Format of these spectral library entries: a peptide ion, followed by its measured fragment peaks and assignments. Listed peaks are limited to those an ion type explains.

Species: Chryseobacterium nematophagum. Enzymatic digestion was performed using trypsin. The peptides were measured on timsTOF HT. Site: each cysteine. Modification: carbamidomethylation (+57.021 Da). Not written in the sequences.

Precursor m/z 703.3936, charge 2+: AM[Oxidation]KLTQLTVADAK
347.169	3	b3+
404.218	5	y4+
460.260	8	b4+
497.310	2	b5-CH4SO+
503.283	4	y5+
543.293	3	b5-H2O+
594.356	7	y11++
667.865	2	y12++
689.362	2	b6+
694.391	4	p-H2O++
694.887	9	p-NH3++
717.419	5	y7+
802.449	4	b7+
845.476	7	y8+
885.496	2	b8-H2O+
928.501	3	y9-H2O+
946.517	24	y9+
984.555	3	b9-H2O+
1059.606	12	y10+
1124.628	2	b11-CH4SO+
1187.702	2	y11+
1188.649	2	b11+
1188.701	3	y11+ M+1
1405.773	100	p+
Assignment confidence: confident